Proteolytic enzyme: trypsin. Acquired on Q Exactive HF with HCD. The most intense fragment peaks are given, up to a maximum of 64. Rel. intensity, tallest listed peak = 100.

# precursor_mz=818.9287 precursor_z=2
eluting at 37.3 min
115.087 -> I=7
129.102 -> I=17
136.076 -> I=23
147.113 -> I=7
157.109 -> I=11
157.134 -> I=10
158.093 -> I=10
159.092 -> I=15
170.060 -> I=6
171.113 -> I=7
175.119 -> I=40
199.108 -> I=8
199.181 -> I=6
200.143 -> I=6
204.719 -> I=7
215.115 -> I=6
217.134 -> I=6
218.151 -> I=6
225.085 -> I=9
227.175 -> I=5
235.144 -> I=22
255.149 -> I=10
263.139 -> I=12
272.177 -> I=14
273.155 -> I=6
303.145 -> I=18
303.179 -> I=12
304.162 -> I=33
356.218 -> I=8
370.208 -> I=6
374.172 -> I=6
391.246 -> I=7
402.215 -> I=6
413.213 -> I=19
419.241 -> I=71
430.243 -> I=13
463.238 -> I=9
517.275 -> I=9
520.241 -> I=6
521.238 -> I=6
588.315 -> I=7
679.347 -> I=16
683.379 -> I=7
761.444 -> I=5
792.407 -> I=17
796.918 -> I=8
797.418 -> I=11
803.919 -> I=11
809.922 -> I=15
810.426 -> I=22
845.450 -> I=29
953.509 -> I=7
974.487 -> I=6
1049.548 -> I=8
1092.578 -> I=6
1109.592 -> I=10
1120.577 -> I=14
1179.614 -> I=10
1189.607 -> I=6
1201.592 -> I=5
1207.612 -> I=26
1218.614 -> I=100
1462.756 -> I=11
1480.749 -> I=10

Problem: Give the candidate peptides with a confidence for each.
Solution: VYRPFESGLASPTGR - secure, 99%

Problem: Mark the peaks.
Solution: 136.076 = imm Y, 157.109 = y1-H2O, 158.093 = y1-NH3, 171.113 = internal-GL, 175.119 = y1, 199.108 = internal-PT, 215.115 = y2-NH3, 235.144 = a2, 263.139 = b2, 374.172 = internal-PFE, 391.246 = a3, 402.215 = b3-NH3, 413.213 = y4-NH3, 419.241 = b3, 430.243 = y4, 517.275 = y5, 588.315 = y6, 679.347 = y13-NH3++, 683.379 = y7-H2O, 792.407 = b6, 809.922 = prec-H2O++, 810.426 = prec-H2O++ M+1, 845.450 = y9, 974.487 = y10, 1049.548 = b9, 1120.577 = b10, 1179.614 = a11, 1189.607 = b11-H2O, 1201.592 = y12-NH3, 1207.612 = b11, 1218.614 = y12

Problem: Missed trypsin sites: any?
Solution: No missed sites.

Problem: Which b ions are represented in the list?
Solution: b2, b3, b6, b9, b10 and b11.

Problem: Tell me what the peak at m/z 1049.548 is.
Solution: m/z 1049.548 is labelled b9, which refers to the first 9 residues (VYRPFESGL), charge 1+.